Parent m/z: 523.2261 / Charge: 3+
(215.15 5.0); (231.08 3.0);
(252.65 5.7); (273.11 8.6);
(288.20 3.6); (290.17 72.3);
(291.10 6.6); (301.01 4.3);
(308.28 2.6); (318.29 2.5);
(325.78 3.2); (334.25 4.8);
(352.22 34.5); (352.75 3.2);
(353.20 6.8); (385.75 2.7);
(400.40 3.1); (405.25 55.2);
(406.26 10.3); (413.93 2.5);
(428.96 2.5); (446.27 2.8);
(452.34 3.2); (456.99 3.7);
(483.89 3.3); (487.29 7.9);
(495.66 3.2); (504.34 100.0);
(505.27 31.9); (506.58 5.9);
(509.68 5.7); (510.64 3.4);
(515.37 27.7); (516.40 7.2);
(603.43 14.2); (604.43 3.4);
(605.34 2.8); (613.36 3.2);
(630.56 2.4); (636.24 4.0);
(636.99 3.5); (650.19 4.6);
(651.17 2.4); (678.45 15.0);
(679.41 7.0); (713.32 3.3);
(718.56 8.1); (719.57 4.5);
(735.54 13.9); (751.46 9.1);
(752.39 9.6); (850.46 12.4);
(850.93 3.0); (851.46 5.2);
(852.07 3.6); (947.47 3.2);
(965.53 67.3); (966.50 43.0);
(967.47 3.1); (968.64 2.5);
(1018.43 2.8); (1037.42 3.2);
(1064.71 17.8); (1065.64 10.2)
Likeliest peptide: DVHYYGDDVVDDR [0.99]
Theoretical neutral mass: 1566.6587 Da | Explained intensity: 77% | Cleavages seen: 10 of 12 | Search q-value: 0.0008 | Order not shown by the fragments: D1-V2, D12-R13
Explained peaks:
(215.15 5.0) b2; (231.08 3.0) ?;
(252.65 5.7) ?; (273.11 8.6) ?;
(288.20 3.6) ?; (290.17 72.3) y2;
(291.10 6.6) ?; (301.01 4.3) ?;
(308.28 2.6) ?; (318.29 2.5) ?;
(325.78 3.2) ?; (334.25 4.8) b3-H2O;
(352.22 34.5) b3; (352.75 3.2) ?;
(353.20 6.8) ?; (385.75 2.7) ?;
(400.40 3.1) ?; (405.25 55.2) y3;
(406.26 10.3) y3 isotope; (413.93 2.5) ?;
(428.96 2.5) ?; (446.27 2.8) ?;
(452.34 3.2) ?; (456.99 3.7) ?;
(483.89 3.3) ?; (487.29 7.9) ?;
(495.66 3.2) ?; (504.34 100.0) y4;
(505.27 31.9) y4 isotope; (506.58 5.9) ?;
(509.68 5.7) ?; (510.64 3.4) ?;
(515.37 27.7) b4; (516.40 7.2) b4 isotope;
(603.43 14.2) y5; (604.43 3.4) y5 isotope;
(605.34 2.8) ?; (613.36 3.2) ?;
(630.56 2.4) ?; (636.24 4.0) ?;
(636.99 3.5) ?; (650.19 4.6) ?;
(651.17 2.4) ?; (678.45 15.0) b5;
(679.41 7.0) b5 isotope; (713.32 3.3) ?;
(718.56 8.1) y6 or y12-NH3++; (719.57 4.5) ?;
(735.54 13.9) b6; (751.46 9.1) ?;
(752.39 9.6) ?; (850.46 12.4) b7;
(850.93 3.0) ?; (851.46 5.2) ?;
(852.07 3.6) ?; (947.47 3.2) b8-H2O;
(965.53 67.3) b8; (966.50 43.0) b8 isotope;
(967.47 3.1) ?; (968.64 2.5) ?;
(1018.43 2.8) ?; (1037.42 3.2) ?;
(1064.71 17.8) b9; (1065.64 10.2) b9 isotope

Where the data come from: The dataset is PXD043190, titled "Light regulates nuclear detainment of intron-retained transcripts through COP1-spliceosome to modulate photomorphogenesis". Organism(s): Arabidopsis thaliana. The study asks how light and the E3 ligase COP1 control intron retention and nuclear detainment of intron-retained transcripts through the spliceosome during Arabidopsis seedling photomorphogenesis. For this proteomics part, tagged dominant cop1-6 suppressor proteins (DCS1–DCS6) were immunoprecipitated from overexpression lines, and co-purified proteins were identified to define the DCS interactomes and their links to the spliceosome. Experimental condition: genotype: DCS4 overexpression (Flag tag); treatment: immunoprecipitation bait DCS4 (Flag tag). Digest: trypsin. Recorded with HCD fragmentation (instrument: Orbitrap Fusion). Expect fragment mass errors of up to 0.5 m/z.